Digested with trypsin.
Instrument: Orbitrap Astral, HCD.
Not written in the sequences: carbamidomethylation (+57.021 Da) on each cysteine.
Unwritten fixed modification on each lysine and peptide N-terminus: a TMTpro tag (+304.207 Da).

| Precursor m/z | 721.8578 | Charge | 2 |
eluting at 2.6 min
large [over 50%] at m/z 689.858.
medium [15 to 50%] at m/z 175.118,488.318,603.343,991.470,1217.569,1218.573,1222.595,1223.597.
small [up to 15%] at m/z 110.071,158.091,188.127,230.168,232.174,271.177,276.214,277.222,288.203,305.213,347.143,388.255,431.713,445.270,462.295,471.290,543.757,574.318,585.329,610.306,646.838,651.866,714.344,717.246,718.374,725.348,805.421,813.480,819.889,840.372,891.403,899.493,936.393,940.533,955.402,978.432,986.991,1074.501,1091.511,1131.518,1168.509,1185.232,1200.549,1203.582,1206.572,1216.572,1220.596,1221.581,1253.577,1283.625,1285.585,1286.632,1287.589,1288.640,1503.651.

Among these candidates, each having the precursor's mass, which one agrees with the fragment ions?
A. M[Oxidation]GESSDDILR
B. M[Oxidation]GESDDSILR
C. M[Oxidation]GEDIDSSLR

Option B. The counts of b and y ions that match are 6 for A, 9 for B and 4 for C.

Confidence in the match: almost certain
Peak identities: parent-CH4SO 2+ = 689.86, y4 = 488.32, y5 = 603.34, y1 = 175.12, y9 = 991.47, y2-NH3 = 271.18, b3-CH4SO = 574.32, b6-CH4SO = 891.40, y6 = 718.37, b8-CH4SO = 1091.51, b5 = 840.37, y2 = 288.20, y4-NH3 = 471.29, y1-NH3 = 158.09, b6 = 955.40, tag ion = 305.21, y5-H2O = 585.33, b2-CH4SO = 445.27, b4 = 725.35, b7-CH4SO = 978.43